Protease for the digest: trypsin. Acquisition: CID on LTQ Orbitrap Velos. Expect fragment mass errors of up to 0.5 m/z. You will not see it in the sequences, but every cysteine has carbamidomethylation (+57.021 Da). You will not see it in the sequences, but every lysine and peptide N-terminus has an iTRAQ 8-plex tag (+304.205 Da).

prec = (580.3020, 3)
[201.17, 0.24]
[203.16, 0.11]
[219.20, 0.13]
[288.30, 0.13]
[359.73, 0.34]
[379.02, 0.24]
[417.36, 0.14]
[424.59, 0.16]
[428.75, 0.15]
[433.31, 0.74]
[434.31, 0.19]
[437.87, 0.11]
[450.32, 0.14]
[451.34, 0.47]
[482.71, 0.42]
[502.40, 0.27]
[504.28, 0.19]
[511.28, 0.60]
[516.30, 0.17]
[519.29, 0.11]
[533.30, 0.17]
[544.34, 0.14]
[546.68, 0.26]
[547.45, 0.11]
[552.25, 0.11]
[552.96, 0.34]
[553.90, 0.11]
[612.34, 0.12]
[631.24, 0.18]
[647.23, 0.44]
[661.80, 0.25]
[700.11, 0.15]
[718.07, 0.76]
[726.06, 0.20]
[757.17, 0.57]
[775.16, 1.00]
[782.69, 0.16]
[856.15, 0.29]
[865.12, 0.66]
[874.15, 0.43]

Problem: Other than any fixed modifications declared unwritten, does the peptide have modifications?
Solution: Yes, this peptide carries oxidation on M5.

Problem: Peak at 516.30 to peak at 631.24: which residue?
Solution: The distance between the peaks is 114.94, which fits the residue mass of aspartate (D), 115.03.

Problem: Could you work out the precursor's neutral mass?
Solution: 1737.884 Da, which is the difference m/z − 1.00728 multiplied by 3.

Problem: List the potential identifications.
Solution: EVNAM[Oxidation]VGSDVELR
Assignment confidence: 99%

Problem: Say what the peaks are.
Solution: 775.16 y7 | 718.07 y6 or b4 | 865.12 b5 | 511.28 y9++ or b7++ | 647.23 b3 | 874.15 y8 | 482.71 b6++ | 359.73 y6++ | 546.68 y10++ | 661.80 b10++ | 726.06 b11++ | 631.24 y5 | 516.30 y4 | 533.30 b2 | 782.69 b12++ | 428.75 y8-H2O++ | 612.34 b9++ | 437.87 y8++

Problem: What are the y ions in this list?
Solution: y4, y5, y6, y7, y8 and y10.

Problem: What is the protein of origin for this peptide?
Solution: Inducible T-cell co-stimulator ligand (Icoslg, F1LVL2, Rattus norvegicus), residues 27 to 39 (not unique: other genes encoding it, 1).

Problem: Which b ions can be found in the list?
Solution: b2, b3, b5, b6, b9, b10, b11 and b12.